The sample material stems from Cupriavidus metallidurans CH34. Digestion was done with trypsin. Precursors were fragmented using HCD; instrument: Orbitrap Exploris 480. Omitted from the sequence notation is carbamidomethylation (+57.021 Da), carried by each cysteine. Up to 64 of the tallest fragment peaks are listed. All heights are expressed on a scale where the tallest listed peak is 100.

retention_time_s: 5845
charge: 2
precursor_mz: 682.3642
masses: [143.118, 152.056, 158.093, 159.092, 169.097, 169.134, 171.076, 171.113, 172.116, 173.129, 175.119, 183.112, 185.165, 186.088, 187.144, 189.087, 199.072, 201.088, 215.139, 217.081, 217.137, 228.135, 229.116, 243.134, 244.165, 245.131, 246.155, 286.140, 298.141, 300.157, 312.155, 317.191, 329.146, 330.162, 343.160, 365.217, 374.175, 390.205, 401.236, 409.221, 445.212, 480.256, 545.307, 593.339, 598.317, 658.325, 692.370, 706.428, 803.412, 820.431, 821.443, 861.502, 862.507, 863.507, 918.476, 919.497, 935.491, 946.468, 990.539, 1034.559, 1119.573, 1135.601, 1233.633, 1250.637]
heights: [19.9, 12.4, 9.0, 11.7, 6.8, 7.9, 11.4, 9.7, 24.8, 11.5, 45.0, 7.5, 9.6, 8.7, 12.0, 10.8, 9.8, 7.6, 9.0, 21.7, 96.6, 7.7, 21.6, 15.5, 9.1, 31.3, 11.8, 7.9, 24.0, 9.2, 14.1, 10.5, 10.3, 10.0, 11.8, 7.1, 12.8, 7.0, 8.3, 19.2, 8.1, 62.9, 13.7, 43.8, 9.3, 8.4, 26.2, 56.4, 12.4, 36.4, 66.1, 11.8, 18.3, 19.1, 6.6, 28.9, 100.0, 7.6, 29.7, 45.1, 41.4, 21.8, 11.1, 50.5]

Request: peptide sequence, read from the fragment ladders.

The precursor sits at m/z 682.3642 with charge 2+, so the neutral mass is 1362.714 Da.

y-ion ladder, read starting at the C-terminus, from H2O plus a proton (19.018):
y1 175.119: +156.101 = R
y2 246.155: +71.036 = A
y3 409.221: +163.066 = Y
y4 480.256: +71.035 = A
y5 593.339: +113.083 = L/I
y6 706.428: +113.089 = L/I
y7 821.443: +115.015 = D
y8 935.491: +114.048 = N
y9 1034.559: +99.068 = V
y10 1135.601: +101.042 = T
y11 1250.637: +115.036 = perhaps D
The last y ion falls 113.08 short of MH+, which corresponds to L/I

From the N-terminus, the b series, with one proton (1.007) as its origin:
b2 229.116: +228.109 = a gap consistent with D + L/I, or E + V, or M + P
b3 330.162: +101.046 = T

That gives L(115.036 Da)TVNDLLAYAR; these steps do not settle the rest. Leu and Ile weigh the same, so both are written L.

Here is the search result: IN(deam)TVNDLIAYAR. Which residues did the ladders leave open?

N(deam) weighs 115.027, for the gap of 115.036.
The peptide's calculated mass is 1362.714 Da.

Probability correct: 0.99
Assignments: [(175.12, "y1+"), (246.16, "y2+"), (409.22, "y3+"), (480.26, "y4+"), (593.34, "y5+"), (706.43, "y6+"), (821.44, "y7+"), (935.49, "y8+"), (1034.56, "y9+"), (1135.60, "y10+"), (1250.64, "y11+"), (229.12, "b2+"), (330.16, "b3+"), (158.09, "y1-NH3+"), (918.48, "y8-NH3+"), (312.16, "b3-H2O+"), (189.09, "int. N(deam)T-CO"), (199.07, "int. N(deam)T-H2O"), (217.08, "int. N(deam)T"), (329.15, "int. VND"), (343.16, "int. NDL")]